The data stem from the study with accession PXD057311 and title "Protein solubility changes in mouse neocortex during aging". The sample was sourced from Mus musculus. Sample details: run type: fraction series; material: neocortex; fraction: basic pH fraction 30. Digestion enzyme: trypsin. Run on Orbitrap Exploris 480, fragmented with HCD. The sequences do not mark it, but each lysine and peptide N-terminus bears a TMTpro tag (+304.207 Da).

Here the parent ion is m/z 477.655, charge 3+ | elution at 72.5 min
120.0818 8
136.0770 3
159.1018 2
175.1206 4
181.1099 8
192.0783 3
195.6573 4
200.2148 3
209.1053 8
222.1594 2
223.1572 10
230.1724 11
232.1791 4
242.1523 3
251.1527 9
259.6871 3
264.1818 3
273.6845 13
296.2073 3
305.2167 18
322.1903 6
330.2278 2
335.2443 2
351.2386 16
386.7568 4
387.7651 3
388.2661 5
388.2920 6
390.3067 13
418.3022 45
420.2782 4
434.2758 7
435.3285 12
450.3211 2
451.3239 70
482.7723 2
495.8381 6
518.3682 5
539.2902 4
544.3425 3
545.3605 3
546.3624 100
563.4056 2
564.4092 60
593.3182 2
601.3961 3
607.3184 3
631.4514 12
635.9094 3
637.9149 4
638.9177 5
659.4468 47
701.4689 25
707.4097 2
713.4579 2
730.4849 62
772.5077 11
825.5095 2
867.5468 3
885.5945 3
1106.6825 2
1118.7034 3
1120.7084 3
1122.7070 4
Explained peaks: y1 451.3239; y2 564.4092; y3 701.4689; y3^2+ 351.2386; y4 772.5077; y4^2+ 386.7568; y5 885.5945; b1 418.3022; b2 546.3624; b3 659.4468; b4 730.4849; b5 867.5468; b5^2+ 434.2758; b4-NH3 713.4579; a1 390.3067; a2 518.3682; a3 631.4514; internal-AH-CO 181.1099; internal-AH 209.1053; internal-HL-CO 223.1572; internal-QI 242.1523; internal-HL 251.1527; internal-IAH 322.1903; intact tag 305.2167
Candidates, best first:
  LQIAHLK, 0.35
  LQLAHLK, 0.30
  IQLAHLK, 0.30